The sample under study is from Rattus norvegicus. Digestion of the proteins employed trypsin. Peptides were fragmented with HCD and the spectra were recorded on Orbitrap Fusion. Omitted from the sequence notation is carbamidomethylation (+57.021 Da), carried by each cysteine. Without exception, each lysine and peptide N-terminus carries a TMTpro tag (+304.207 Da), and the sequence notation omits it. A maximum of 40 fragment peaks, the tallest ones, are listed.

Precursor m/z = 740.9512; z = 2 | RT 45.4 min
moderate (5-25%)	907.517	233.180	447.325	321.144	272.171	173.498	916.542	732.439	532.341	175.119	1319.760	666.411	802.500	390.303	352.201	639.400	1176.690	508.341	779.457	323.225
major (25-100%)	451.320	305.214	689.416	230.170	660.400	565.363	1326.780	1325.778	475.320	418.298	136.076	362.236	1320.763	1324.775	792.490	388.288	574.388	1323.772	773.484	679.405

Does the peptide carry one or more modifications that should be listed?
None to report.

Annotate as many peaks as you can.
451.320 = y1, 565.363 = y2, 679.405 = y3, 792.490 = y4, 907.517 = y5, 362.236 = b1, 475.320 = b2, 574.388 = b3, 689.416 = b4, 802.500 = b5, 916.542 = b6, 447.325 = a2, 732.439 = precursor-NH3^2, 305.214 = intact tag

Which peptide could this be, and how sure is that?
#1 GLVDLNNK (secure)

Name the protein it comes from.
AT hook containing transcription factor 1 (Ahctf1, A0A0G2K160), residues 721 to 728; it is shared, with other genes numbering 1.

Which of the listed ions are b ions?
b1, b2, b3, b4, b5 and b6.

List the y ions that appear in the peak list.
y1, y2, y3, y4 and y5.

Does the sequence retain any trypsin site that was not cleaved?
Zero missed sites.